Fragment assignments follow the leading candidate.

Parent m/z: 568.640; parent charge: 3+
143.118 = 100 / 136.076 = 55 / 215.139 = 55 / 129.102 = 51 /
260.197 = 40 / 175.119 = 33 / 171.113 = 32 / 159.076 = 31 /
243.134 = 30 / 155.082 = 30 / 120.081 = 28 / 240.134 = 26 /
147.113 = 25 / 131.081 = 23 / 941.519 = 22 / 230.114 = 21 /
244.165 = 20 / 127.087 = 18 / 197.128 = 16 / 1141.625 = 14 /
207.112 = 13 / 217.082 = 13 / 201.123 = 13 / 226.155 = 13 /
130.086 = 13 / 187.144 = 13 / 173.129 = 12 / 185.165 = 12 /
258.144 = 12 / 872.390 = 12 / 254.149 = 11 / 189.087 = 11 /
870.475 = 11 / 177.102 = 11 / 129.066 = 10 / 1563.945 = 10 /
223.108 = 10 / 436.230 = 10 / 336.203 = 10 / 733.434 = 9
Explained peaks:
147.113: y1
260.197: y2
870.475: y7
941.519: y8
1141.625: y10
171.113: b2
258.144: b3
129.102: y1-H2O
130.086: y1-NH3
240.134: b3-H2O
143.118: a2
230.114: internal SAA
136.076: imm. Y
Top hit: GLSAAYSLANQRPDLK
How sure: 0.90
Alternatives: none close
Mods: none | Elemental formula: C74H122N22O24 | Calculated monoisotopic mass: 1702.9002 Da | Organism: Verticillium dahliae | Termini: one end was not made by the enzyme | Residues whose order the peaks leave open: G1-L2, A4-Y6, S7-L8, N10-D14

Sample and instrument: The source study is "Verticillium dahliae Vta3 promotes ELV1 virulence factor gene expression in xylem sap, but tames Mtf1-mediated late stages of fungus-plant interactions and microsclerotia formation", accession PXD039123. The sample is from Verticillium dahliae JR2. The study examines how the transcription factor Vta3 of the tomato wilt fungus Verticillium dahliae controls virulence genes and the regulator Mtf1. For proteomics, GFP-Trap pull-downs from the wild type, a free-GFP strain and a Vta3-GFP strain tested whether Mtf1 co-purifies with Vta3. Experimental condition: strain: JR2; material: mycelium; medium: potato dextrose medium; time: 5 days growth; extract: GFP-Trap pull-down eluate. Enzymatic digestion was performed using trypsin. Spectra were acquired on Q Exactive HF. Note that fragments of known charge are reported as if singly charged.